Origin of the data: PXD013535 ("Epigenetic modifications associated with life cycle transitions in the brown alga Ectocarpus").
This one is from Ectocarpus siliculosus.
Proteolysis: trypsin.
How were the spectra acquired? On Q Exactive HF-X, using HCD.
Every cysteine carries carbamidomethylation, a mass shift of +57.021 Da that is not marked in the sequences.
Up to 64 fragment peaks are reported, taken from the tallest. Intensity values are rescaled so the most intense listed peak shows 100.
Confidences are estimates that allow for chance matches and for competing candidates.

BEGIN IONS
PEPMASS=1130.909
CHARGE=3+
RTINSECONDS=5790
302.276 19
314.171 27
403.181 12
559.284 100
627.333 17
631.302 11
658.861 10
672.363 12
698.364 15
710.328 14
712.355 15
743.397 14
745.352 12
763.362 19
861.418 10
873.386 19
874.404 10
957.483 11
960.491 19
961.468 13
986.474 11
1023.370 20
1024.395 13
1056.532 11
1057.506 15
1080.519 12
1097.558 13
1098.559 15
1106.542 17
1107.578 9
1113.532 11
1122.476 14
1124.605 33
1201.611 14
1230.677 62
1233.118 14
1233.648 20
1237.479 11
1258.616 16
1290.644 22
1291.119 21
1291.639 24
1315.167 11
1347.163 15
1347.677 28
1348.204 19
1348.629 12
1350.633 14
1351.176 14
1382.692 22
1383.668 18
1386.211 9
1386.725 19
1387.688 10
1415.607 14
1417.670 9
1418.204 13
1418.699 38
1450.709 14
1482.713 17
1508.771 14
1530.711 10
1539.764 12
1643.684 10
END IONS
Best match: EALLEAALDAAEGADM(+15.99)LM(+15.99)VKPGMPYLDVIRR
Estimated confidence: fair, 80%
Precursor neutral mass: 3389.705 Da
Peak labels:
314.171: b3+
627.333: b6+
658.861: y11++
698.364: b7+
1097.558: y19++
1106.542: b22-NH3++
1233.118: y22++
1290.644: y23++
1315.167: y24-CH4SO++
1347.163: y24++
1382.692: y25++
1386.211: y26-CH4SO++
1386.725: y26-CH4SO++ isotope
1418.204: y26++
1418.699: y26++ isotope
1482.713: y27++